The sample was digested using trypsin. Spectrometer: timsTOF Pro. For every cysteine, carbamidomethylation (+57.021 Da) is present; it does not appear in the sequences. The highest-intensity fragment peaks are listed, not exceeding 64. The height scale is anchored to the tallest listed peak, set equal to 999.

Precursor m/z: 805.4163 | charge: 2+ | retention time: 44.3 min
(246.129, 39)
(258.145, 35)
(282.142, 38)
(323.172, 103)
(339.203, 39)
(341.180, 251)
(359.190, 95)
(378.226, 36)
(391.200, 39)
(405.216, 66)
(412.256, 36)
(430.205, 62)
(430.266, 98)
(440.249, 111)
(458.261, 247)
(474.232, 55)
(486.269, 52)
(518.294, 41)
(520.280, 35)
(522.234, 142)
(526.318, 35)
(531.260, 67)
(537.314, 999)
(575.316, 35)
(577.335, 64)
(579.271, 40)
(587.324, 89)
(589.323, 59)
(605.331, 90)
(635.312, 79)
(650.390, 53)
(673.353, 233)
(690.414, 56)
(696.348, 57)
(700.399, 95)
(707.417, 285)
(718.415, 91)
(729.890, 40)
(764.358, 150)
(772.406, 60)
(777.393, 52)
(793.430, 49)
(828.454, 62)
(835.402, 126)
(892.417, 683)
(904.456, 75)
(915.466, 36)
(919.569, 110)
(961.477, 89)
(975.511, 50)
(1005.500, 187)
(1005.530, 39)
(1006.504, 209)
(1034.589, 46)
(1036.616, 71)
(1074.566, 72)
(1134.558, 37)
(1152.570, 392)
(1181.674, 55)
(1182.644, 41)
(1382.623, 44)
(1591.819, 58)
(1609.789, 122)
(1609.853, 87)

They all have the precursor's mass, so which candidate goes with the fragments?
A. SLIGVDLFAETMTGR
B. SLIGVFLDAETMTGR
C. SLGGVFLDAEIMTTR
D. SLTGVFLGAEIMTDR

Candidate D. b and y ions matched: 0 for A, 0 for B, 1 for C and 12 for D.

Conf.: 0.99
Assigned peaks: 258.15 -> int TGV | 341.18 -> b(4)-18 | 359.19 -> b(4) | 430.27 -> a(5) | 440.25 -> b(5)-18 | 458.26 -> b(5) | 522.23 -> y(4) | 577.34 -> a(6) | 587.32 -> b(6)-18 | 605.33 -> b(6) | 635.31 -> y(5) | 690.41 -> a(7) | 696.35 -> y(13)-18^2 | 700.40 -> b(7)-18 | 718.42 -> b(7) | 764.36 -> y(6) | 828.45 -> b(9)-18 | 835.40 -> y(7) | 892.42 -> y(8) | 975.51 -> b(10) | 1005.50 -> y(9) | 1006.50 -> y(9)+i | 1134.56 -> y(10)-18 | 1152.57 -> y(10)
Probable co-eluting peptide: MLGQFDLVGIPPAPR (2+, m/z 805.94): 537.31 -> y(5) | 707.42 -> y(7) | 904.46 -> b(8) | 919.57 -> y(9) | 961.48 -> b(9) | 1074.57 -> b(10)